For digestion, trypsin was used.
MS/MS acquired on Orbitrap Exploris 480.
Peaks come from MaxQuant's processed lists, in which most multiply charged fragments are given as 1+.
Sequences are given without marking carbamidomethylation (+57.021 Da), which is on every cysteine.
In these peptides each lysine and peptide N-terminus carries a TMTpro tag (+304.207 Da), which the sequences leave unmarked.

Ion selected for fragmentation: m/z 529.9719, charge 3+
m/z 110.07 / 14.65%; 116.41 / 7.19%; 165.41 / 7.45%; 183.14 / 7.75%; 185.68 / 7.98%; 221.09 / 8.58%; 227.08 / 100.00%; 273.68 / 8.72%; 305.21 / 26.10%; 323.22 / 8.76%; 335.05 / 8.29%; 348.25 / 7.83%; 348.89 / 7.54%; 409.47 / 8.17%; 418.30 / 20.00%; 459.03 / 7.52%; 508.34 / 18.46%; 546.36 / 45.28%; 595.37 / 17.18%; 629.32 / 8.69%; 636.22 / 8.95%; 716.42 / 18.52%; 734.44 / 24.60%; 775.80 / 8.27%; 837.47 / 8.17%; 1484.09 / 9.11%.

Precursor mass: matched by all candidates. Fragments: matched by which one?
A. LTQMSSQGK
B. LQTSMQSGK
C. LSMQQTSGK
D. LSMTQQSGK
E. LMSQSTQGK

Which one? B, LQTSMQSGK. The b and y ions that match come to 2 for A, 5 for B, 3 for C, 3 for D and 2 for E.

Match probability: 99%
Assignments:
305.21 tag ion
418.30 b1
508.34 y2
546.36 b2
595.37 y3
716.42 b4-H2O
734.44 b4